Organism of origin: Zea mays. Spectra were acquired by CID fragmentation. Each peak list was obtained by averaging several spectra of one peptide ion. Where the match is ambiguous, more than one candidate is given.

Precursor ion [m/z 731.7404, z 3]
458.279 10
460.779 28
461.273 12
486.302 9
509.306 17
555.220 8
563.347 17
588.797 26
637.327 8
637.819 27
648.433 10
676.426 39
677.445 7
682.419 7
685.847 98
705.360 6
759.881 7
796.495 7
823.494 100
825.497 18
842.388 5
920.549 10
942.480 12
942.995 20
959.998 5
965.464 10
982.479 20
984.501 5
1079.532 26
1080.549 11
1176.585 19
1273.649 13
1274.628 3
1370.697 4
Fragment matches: y9 982.479, y10 +P 1079.532, y11 +P 1176.585, y11++ 588.797, y12 +P 1273.649, y12++ 637.327, y13 +P 1370.697, y13++ 685.847, y18++ 942.480, b6 563.347, b7 +L 676.426, b8 +F 823.494, b9 +P 920.549, y9-NH3 965.464, a7 648.433, y18++ iso1 942.995, y10 iso1 1080.549
ID: PVIPVGLFPPPPPTQDIGSHK [probable, 90%]
PTMs: none; Calculated mass: 2192.1994 Da; Intensity explained: 71%; Order taken from the database: P1-I3, P4-G6, P13-K21